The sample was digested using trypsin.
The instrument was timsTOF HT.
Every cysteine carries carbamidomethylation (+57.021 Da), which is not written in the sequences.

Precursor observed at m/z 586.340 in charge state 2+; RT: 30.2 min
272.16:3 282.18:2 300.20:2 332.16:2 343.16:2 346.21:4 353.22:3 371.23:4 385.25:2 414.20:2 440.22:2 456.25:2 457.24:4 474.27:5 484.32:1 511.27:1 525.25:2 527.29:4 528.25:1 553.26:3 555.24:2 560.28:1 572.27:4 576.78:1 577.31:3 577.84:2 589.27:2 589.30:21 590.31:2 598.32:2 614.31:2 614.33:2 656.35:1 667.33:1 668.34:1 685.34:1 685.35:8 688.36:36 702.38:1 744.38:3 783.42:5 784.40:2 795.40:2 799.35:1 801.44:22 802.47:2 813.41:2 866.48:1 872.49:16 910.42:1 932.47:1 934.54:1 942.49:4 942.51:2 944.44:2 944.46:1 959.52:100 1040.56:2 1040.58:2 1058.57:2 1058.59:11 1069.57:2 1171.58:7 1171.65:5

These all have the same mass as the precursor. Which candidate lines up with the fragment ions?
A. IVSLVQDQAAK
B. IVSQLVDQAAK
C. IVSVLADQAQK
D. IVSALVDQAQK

IVSALVDQAQK, option D. Matched b and y ions per candidate: 4 for A, 4 for B, 7 for C and 10 for D.

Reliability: firm, 99%
Annotation: internal SAL 272.16 | b3-H2O 282.18 | b3 300.20 | internal VDQ 343.16 | y3 346.21 | b4-H2O 353.22 | b4 371.23 | internal VDQA 414.20 | internal LVDQ 456.25 | y4-NH3 457.24 | y4 474.27 | y5-NH3 572.27 | y5 589.30 | y6 688.36 | y7 801.44 | y8 872.49 | y9-NH3 942.49 | y9 959.52 | y10-H2O 1040.58 | y10 1058.59